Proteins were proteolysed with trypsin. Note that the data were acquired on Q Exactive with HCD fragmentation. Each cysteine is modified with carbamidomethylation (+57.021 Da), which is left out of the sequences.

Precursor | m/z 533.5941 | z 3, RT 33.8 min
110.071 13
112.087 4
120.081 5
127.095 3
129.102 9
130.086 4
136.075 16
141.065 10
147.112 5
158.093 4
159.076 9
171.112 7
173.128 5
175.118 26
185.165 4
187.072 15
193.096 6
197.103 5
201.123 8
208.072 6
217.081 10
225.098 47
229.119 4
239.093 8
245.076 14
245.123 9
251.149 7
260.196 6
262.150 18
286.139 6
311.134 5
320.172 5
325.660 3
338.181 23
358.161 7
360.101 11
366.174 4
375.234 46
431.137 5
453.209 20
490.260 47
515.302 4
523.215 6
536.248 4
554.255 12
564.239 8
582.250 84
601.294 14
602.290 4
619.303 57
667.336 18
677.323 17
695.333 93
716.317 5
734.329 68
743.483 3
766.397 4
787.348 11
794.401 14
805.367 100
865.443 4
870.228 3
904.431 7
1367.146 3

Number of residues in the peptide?
It contains 14 residues.

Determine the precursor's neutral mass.
The neutral mass is 1597.760 Da, from (m/z − 1.00728) × 3.

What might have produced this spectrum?
SHLDELVADEDLSR, probability 99%

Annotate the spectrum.
175.118 → y1 +R
262.150 → y2 +S
375.234 → y3 +L
490.260 → y4 +D
619.303 → y5 +E
734.329 → y6 +D
805.367 → y7 +A
904.431 → y8 +V
225.098 → b2 +SH
338.181 → b3 +L
453.209 → b4 +D
582.250 → b5 +E
695.333 → b6 +L
794.401 → b7 +V
865.443 → b8 +A
158.093 → y1-NH3
245.123 → y2-NH3
601.294 → y5-H2O
716.317 → y6-H2O
787.348 → y7-H2O
320.172 → b3-H2O
564.239 → b5-H2O
677.323 → b6-H2O
197.103 → a2
554.255 → a5
667.336 → a6
159.076 → internal-AD-CO
171.112 → internal-VA
173.128 → internal-LS-CO
187.072 → internal-AD
201.123 → internal-LS
217.081 → internal-DE-CO
229.119 → internal-LD
245.076 → internal-DE
251.149 → internal-HL
286.139 → internal-VAD
358.161 → internal-LDE
360.101 → internal-DED
366.174 → internal-HLD
431.137 → internal-ADED
110.071 → immonium H
112.087 → immonium R-NH3

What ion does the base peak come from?
The ion observed at m/z 805.367 is y7. It represents the last 7 residues (ADEDLSR), charge 1+.

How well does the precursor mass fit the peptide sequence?
m/z calculated: 533.5934. Resulting error: +1.3 ppm.